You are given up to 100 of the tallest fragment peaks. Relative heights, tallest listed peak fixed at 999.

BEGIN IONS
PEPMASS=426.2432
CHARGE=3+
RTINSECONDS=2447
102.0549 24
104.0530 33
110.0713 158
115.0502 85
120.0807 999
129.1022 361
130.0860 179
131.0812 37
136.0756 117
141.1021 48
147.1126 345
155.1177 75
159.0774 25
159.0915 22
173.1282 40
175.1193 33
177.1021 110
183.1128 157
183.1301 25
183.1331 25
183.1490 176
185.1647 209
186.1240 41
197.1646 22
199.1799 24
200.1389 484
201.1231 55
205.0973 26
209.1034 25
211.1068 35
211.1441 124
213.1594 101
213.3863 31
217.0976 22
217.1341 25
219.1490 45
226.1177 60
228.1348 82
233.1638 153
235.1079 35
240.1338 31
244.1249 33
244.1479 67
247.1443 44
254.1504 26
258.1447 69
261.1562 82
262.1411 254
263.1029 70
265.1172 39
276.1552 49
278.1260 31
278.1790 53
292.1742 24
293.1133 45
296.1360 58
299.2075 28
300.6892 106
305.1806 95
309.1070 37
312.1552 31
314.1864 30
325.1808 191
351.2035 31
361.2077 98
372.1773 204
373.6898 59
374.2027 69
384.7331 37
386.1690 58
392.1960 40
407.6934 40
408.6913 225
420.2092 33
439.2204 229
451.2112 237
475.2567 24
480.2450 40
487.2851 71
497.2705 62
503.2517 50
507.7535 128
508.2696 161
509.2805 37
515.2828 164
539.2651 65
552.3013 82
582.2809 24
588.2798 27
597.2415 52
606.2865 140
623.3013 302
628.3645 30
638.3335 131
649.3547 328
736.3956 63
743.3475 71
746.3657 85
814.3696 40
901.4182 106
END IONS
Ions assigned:
mz,ion
147.1126,y1 +K
276.1552,y2 +E
439.2204,y3 +Y
552.3013,y4 +I
649.3547,y5 +P
325.1808,y5^2
186.1240,b2 +GK
515.2828,b5 +ESL
258.1447,b5^2
628.3645,b6 +L
129.1022,y1-H2O
130.0860,y1-NH3
211.1068,y3-H2O^2
497.2705,b5-H2O
487.2851,a5
102.0549,imm E
136.0756,imm Y
Top candidate: GKESLLPIYEK
Est. probability: 99%
Lower-ranked matches: -
Formula: C59H97N13O18; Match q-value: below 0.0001; Observed mass: 1275.708 Da; Order not shown by the fragments: G1-K2, E3-L5
Probable co-eluting peptide: GGFISAHWDGTK, 3+, precursor 425.88. Ions: b2 115.0502, y3 305.1806, y4 420.2092, y5 606.2865, y6 743.3475, y8 901.4182

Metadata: Sample source (organism): Maribacter sp. MAR_2009_72. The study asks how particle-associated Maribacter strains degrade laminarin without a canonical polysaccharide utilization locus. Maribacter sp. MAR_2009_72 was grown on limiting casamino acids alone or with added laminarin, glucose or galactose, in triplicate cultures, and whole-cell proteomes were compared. Sample conditions: strain: MAR_2009_72 (DSM 29384); material: cells; medium: HaHa_100V with 0.3 g/L casamino acids; treatment: galactose; dose: 2 g/L; time: harvest at OD600 0.25. The sample was digested using trypsin. Setup: Q Exactive HF, HCD.